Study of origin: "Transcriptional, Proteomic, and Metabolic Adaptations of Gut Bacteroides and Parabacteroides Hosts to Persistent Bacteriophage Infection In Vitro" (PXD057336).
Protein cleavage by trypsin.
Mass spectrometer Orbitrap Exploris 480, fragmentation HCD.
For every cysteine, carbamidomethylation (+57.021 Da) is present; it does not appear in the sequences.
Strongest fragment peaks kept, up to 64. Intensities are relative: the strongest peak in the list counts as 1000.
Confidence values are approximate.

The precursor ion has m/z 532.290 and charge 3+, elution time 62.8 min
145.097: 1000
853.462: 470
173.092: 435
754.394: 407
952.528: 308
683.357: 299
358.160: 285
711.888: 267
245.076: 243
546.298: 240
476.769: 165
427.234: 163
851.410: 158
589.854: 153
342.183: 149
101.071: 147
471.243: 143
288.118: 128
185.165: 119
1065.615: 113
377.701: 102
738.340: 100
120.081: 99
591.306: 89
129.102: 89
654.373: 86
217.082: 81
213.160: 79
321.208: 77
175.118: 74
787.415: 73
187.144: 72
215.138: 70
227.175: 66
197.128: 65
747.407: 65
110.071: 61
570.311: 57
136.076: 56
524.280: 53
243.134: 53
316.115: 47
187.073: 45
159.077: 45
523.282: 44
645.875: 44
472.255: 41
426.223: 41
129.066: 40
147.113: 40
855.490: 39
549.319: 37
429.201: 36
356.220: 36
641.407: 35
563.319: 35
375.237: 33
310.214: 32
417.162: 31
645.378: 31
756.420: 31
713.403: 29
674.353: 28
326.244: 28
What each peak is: 175.118 -> y1 +R, 375.237 -> y3 +SL, 546.298 -> y5 +GN, 683.357 -> y6 +H, 342.183 -> y6++, 754.394 -> y7 +A, 377.701 -> y7++, 853.462 -> y8 +V, 427.234 -> y8++, 952.528 -> y9 +V, 476.769 -> y9++, 1065.615 -> y10 +L, 589.854 -> y11++ +L, 654.373 -> y12++ +E, 711.888 -> y13++ +D, 747.407 -> y14++ +A, 173.092 -> b2 +TA, 288.118 -> b3 +D, 417.162 -> b4 +E, 472.255 -> y4-NH3, 145.097 -> a2, 159.077 -> int(AD-CO), 185.165 -> int(LV-CO), 187.073 -> int(AD), 213.160 -> int(LV), 215.138 -> int(EL-CO), 217.082 -> int(DE-CO), 227.175 -> int(LL), 243.134 -> int(EL), 245.076 -> int(DE), 316.115 -> int(ADE), 326.244 -> int(LLV), 356.220 -> int(ELL), 358.160 -> int(DEL), 429.201 -> int(ADEL), 471.243 -> int(DELL), 110.071 -> immonium H
Candidate sequences:
1. TADELLVVAHGNSLR (confidence 99%)
Mods: none | Chemical formula: C68H115N21O23 | Monoisotopic mass: 1593.8475 Da | Bonds covered: 12 of 14 | Precursor neutral mass: 1593.848 Da